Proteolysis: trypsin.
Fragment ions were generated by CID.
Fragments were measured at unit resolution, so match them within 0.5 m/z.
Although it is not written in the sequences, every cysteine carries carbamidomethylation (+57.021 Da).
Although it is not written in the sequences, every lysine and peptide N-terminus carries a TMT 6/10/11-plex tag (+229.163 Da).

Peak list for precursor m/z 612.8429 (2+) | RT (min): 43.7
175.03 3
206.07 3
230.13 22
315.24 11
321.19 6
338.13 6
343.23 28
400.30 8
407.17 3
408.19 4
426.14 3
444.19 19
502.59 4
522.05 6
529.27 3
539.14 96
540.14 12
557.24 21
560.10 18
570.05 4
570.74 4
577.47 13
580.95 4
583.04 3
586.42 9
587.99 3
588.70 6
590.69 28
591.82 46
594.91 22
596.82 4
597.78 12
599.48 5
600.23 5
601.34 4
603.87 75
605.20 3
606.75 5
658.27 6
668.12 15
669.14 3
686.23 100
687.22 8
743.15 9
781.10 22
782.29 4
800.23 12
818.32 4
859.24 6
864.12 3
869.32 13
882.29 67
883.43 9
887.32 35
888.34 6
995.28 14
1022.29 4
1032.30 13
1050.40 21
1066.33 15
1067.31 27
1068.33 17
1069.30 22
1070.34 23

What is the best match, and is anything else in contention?
1. LTLEGGSYR: 0.99

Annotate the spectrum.
b4: 686.23
y5: 539.14
precursor-H2O++: 603.87
y8: 882.29
b7: 887.32
b1: 343.23
y7: 781.10
b3: 557.24
b8: 1050.40
b2: 444.19
y6: 668.12
b7-H2O: 869.32
y5 iso1: 540.14
b6: 800.23
a1: 315.24
y8 iso1: 883.43
b4 iso1: 687.22
a4: 658.27
y2: 338.13
y5-NH3: 522.05
b7 iso1: 888.34
a3: 529.27
y1: 175.03
y6 iso1: 669.14
b2-H2O: 426.14